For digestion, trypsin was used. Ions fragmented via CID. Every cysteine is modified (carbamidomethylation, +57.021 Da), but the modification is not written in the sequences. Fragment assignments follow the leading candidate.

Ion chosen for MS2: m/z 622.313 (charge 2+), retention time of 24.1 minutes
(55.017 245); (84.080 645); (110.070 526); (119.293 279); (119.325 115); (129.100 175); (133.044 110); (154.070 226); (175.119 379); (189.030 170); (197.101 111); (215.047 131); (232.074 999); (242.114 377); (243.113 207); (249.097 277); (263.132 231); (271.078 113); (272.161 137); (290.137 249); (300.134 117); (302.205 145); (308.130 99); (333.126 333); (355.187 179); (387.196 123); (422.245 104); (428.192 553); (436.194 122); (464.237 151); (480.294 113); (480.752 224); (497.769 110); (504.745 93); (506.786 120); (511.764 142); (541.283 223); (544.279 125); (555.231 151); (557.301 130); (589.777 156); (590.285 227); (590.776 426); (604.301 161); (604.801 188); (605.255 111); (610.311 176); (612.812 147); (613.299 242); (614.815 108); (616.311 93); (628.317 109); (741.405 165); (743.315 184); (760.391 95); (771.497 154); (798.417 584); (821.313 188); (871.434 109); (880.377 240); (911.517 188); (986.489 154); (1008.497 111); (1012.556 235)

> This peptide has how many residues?
11 amino acid residues.

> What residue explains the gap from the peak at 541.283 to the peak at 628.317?
Here the gap is 87.034, a match for serine (S) with its residue mass of 87.032.

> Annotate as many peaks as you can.
mz,ion
175.119,y1 +R
541.283,y4 +HTQ
628.317,y5 +S
741.405,y6 +L
798.417,y7 +G
911.517,y8 +L
1012.556,y9 +T
506.786,y9^2+
232.074,b2 +AC
333.126,b3 +T
616.311,b6 +LGL
387.196,y3-NH3
610.311,y5-H2O
497.769,y9-H2O^2+
428.192,b4-H2O
613.299,precursor-H2O^2+
272.161,internal-TLG
110.070,imm H
133.044,imm C(cam)

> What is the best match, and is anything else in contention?
ACTLGLSHTQR
Confidence in the match: high, 99%
Close rivals: none found

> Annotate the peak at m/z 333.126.
The identity of the m/z 333.126 peak is b3: the first 3 residues (ACT), charge 1+.

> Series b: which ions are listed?
b2, b3 and b6.